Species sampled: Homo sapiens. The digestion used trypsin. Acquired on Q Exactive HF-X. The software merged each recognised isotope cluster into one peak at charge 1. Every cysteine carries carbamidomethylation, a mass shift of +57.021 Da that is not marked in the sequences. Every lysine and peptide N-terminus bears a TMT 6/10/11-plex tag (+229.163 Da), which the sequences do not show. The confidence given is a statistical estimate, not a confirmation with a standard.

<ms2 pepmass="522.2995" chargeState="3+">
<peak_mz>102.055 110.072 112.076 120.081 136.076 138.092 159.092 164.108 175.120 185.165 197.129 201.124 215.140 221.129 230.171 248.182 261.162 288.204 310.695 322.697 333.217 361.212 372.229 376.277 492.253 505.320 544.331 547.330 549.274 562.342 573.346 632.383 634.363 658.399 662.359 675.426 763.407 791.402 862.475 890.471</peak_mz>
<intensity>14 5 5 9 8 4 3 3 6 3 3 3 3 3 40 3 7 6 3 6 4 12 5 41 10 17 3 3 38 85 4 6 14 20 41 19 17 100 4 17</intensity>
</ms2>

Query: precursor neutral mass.
From (m/z − 1.00728) × 3 we get 1563.877 Da.

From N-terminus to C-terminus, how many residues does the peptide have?
The peptide has 10 residues.

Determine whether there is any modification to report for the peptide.
No.

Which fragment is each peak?
376.277 → y1 +K
505.320 → y2 +E
562.342 → y3 +G
675.426 → y4 +L
361.212 → b1 +M
492.253 → b2 +M
549.274 → b3 +G
662.359 → b4 +L
791.402 → b5 +E
890.471 → b6 +V
544.331 → y3-H2O
658.399 → y4-NH3
333.217 → a1
634.363 → a4
763.407 → a5
862.475 → a6
102.055 → immonium E
230.171 → tag ion

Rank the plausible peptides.
MMGLEVLGEK
Conf.: secure, 99%

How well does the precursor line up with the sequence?
The expected m/z is 522.2996, making the error -0.2 ppm.

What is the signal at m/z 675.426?
m/z 675.426 = y4; the last 4 residues (LGEK), charge 1+.